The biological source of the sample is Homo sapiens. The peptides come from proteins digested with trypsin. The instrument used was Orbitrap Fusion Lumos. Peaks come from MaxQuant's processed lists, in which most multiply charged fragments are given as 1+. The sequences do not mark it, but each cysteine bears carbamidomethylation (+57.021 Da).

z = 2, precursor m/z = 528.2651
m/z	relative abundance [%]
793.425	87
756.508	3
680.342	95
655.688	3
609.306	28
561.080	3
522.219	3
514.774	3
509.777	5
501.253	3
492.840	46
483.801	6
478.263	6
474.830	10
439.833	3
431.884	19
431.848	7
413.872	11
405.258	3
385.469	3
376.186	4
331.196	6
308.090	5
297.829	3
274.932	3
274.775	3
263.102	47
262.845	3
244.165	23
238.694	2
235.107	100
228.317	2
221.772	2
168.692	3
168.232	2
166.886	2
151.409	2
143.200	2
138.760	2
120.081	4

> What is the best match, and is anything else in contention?
DFLAMFSPK, confident

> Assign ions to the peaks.
244.165 = y2 +PK, 331.196 = y3 +S, 478.263 = y4 +F, 609.306 = y5 +M, 680.342 = y6 +A, 793.425 = y7 +L, 263.102 = b2 +DF, 376.186 = b3 +L, 235.107 = a2, 120.081 = imm F

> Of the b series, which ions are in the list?
b2 and b3.